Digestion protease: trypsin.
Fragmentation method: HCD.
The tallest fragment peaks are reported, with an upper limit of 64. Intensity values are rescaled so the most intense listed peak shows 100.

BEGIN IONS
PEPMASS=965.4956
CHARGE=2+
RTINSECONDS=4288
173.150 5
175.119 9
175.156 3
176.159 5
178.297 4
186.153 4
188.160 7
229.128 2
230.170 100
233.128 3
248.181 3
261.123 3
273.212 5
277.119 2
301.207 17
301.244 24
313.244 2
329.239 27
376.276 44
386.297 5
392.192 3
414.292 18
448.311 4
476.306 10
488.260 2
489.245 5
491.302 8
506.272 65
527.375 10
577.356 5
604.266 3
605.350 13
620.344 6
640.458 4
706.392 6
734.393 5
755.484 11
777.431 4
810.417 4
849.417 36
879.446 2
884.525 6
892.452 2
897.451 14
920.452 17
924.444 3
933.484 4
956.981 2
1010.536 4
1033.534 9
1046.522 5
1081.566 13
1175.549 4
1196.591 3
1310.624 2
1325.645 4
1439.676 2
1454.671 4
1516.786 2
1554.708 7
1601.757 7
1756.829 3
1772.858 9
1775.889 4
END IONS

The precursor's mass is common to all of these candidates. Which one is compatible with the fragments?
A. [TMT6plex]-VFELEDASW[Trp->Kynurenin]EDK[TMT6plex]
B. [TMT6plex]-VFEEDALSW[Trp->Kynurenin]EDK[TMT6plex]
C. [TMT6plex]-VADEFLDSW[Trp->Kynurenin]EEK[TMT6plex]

B fits best. The b and y ion matches total 15 for A, 21 for B and 4 for C.

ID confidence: 90%
Fragment assignments:
230.170 intact tag
277.119 int FE
301.244 a(1)
329.239 b(1)
376.276 y(1)
448.311 a(2)
476.306 b(2)
491.302 y(2)
577.356 a(3)
605.350 b(3)
620.344 y(3)
706.392 a(4)
734.393 b(4)
810.417 y(4)
849.417 b(5)
879.446 y(5)-H2O
897.451 y(5)
920.452 b(6)
956.981 parent-NH3^2
1010.536 y(6)
1033.534 b(7)
1081.566 y(7)
1196.591 y(8)
1310.624 b(9)
1325.645 y(9)
1439.676 b(10)
1454.671 y(10)
1554.708 b(11)
1601.757 y(11)